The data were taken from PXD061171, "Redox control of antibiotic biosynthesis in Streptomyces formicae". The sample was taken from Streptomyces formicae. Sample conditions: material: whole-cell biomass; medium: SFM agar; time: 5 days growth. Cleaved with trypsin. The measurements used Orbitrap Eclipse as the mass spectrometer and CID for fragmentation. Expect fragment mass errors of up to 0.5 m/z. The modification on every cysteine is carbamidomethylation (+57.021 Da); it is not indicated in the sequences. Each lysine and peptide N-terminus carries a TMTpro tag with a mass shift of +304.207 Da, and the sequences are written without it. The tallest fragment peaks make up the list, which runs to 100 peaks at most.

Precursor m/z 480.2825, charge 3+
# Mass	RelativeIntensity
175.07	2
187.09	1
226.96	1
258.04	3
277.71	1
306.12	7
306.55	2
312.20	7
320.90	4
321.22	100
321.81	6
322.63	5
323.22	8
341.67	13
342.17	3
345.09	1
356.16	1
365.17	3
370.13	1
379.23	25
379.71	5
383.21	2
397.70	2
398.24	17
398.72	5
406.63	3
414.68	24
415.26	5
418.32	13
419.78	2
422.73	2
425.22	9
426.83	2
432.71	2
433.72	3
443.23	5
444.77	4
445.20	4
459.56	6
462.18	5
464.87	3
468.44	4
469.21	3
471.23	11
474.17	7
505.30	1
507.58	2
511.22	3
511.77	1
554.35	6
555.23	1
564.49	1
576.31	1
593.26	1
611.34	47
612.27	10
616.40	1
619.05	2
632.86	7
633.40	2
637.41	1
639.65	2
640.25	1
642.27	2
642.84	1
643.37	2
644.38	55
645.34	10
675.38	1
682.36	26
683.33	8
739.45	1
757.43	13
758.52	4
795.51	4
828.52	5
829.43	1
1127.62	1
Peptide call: LPELAGELHR
Reliability: 99%
Lower-ranked matches: none close
Chemical formula: C58[13C]7H108N16[15N]2O18; Share of listed intensity explained: 57%; Backbone bonds with an ion: 8 of 9; Neutral mass: 1437.826 Da; Residues whose order the peaks leave open: P2-E3
Identified fragments: y(1) 175.07 | y(2) 312.20 | y(3) 425.22 | y(4) 554.35 | y(5) 611.34 | y(5)(2+) 306.12 | y(6) 682.36 | y(6)(2+) 341.67 | y(7) 795.51 | y(7)(2+) 398.24 | y(9)(2+) 511.22 | b(1) 418.32 | b(3) 644.38 | b(4) 757.43 | b(4)(2+) 379.23 | b(5) 828.52 | b(5)(2+) 414.68 | b(6)(2+) 443.23 | b(8) 1127.62 | b(9)(2+) 632.86 | y(4) iso1 555.23 | y(5) iso1 612.27 | b(3) iso1 645.34 | y(6) iso1 683.33 | b(4) iso1 758.52 | b(5) iso1 829.43